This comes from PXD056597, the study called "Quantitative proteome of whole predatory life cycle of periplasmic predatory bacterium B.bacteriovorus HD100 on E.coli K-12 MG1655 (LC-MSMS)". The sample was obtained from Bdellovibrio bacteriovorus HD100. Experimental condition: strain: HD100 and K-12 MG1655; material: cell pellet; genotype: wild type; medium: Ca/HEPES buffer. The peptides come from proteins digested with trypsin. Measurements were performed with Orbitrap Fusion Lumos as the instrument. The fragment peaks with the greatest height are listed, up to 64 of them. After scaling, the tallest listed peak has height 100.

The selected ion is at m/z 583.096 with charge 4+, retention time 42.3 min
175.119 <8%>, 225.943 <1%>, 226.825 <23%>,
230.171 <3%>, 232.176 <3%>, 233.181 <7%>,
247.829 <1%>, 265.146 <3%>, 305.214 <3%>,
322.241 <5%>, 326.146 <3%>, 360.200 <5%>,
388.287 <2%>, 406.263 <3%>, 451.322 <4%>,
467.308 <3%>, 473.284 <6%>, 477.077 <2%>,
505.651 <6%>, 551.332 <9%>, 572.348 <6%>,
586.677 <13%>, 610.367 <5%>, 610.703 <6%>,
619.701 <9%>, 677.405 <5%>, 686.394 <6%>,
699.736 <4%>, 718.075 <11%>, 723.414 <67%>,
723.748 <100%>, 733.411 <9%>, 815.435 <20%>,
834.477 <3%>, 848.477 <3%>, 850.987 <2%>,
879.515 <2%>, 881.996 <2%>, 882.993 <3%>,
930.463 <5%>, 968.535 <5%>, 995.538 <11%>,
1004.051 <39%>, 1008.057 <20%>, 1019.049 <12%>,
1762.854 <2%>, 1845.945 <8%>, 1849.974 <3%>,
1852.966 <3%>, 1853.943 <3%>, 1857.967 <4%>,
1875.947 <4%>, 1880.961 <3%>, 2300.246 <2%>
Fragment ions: 175.119 = y(1); 305.214 = tag ion; 360.200 = y(3); 406.263 = b(1); 467.308 = b(4)³⁺; 473.284 = y(4); 505.651 = b(5)³⁺; 572.348 = y(5); 586.677 = b(7)³⁺; 619.701 = b(8)³⁺; 686.394 = y(6); 815.435 = y(7); 879.515 = b(7)²⁺; 930.463 = y(8)
Peptide: (tmtpro)-TK(tmtpro)K(tmtpro)EDENVIGQR
Conf.: 0.99
Molecular formula: C82[13C]21H176N22[15N]6O31
Calculated monoisotopic mass: 2328.3583 Da
Matched intensity: 19%
Bonds covered: 8 of 11
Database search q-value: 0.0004
Taxon: Bdellovibrio bacteriovorus
Residues whose order the peaks leave open: K2-E4, G10-Q11